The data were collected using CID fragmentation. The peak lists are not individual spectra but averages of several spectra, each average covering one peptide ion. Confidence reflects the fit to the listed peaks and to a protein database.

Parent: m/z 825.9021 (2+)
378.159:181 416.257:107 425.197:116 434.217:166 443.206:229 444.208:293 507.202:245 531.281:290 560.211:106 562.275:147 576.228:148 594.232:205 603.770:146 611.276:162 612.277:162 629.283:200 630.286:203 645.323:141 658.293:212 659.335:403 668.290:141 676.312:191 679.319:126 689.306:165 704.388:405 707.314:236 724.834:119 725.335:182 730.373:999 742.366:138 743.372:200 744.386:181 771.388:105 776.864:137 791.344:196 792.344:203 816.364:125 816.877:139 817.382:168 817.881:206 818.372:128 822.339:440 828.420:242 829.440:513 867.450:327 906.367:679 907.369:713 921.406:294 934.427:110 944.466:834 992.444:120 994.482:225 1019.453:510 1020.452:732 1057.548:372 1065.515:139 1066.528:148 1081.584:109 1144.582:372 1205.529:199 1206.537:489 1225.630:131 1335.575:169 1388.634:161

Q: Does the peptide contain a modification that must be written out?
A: No modifications to list.

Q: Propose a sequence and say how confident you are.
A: VYDESLDVAQDLQR (secure, 99%)

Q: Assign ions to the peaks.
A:
m/z 378.159: b_3
m/z 416.257: y_3
m/z 507.202: b_4
m/z 531.281: y_4
m/z 594.232: b_5
m/z 659.335: y_5
m/z 679.319: a_6
m/z 689.306: b_6-H2O
m/z 707.314: b_6
m/z 730.373: y_6
m/z 817.382: prec-NH3(2+)
m/z 817.881: prec-NH3(2+) 13C
m/z 818.372: prec-NH3(2+) 13C2
m/z 822.339: b_7
m/z 829.440: y_7
m/z 921.406: b_8
m/z 944.466: y_8
m/z 992.444: b_9
m/z 1057.548: y_9
m/z 1144.582: y_10
m/z 1388.634: y_12

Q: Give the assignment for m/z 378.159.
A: It is b_3 at m/z 378.159: the first 3 residues (VYD), charge 1+.

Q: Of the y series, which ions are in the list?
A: y3, y4, y5, y6, y7, y8, y9, y10 and y12.